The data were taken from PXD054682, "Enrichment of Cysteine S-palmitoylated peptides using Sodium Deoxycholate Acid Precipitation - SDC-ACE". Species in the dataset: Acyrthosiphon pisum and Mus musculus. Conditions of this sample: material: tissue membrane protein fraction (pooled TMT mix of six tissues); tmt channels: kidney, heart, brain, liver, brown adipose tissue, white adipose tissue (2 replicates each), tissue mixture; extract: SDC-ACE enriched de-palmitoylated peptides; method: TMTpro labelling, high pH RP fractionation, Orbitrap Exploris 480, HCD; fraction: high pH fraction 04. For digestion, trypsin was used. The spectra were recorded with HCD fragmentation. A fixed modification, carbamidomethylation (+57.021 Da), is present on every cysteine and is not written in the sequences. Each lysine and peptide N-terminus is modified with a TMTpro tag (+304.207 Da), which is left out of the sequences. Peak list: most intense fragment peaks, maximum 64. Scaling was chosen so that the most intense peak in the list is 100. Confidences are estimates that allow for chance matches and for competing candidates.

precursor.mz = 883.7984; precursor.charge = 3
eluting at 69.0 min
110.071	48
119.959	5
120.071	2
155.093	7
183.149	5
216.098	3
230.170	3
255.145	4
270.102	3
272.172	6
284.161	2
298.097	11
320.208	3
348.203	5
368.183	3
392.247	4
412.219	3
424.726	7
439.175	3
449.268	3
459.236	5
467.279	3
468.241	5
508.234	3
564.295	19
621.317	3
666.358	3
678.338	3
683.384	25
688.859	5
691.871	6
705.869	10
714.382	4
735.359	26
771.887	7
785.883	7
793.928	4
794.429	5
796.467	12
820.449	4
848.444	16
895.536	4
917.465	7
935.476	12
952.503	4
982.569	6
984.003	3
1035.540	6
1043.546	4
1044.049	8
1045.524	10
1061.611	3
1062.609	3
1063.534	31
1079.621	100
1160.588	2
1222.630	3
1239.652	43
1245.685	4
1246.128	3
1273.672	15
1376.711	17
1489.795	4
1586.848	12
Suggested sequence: SGDGGGLSQPLHCPSVLPSVQPR (0.99)
Modifications: only the fixed ones
Chemical formula: C107[13C]7H186N32[15N]2O36S
Precursor error: +2.6 ppm
Share of listed intensity explained: 87%
Bond coverage: 18 of 22
Organism: Mus musculus
Order not shown by the fragments: P18-Q21, P22-R23
Identified fragments:
110.071  H immonium
216.098  internal SQ
255.145  y(2)-NH3
270.102  internal HC-CO
272.172  y(2)
284.161  internal PSV
298.097  internal HC
348.203  internal PLH
392.247  b(1)
412.219  internal PSVQ
449.268  b(2)
508.234  internal PLHC
564.295  b(3)
621.317  b(4)
666.358  y(6)-NH3
678.338  b(5)
683.384  y(6)
688.859  y(12)++
705.869  b(12)++
735.359  b(6)
785.883  b(13)++
793.928  y(14)++
794.429  y(14)++ iso1
796.467  y(7)
820.449  a(7)
848.444  b(7)
895.536  y(8)
917.465  b(8)-H2O
935.476  b(8)
982.569  y(9)
984.003  b(17)++
1035.540  a(9)
1043.546  y(20)++
1044.049  y(20)++ iso1
1045.524  b(9)-H2O
1061.611  y(10)-H2O
1062.609  y(10)-H2O iso1
1063.534  b(9)
1079.621  y(10)
1160.588  b(10)
1222.630  y(11)-NH3
1239.652  y(11)
1273.672  b(11)
1376.711  y(12)
1489.795  y(13)
1586.848  y(14)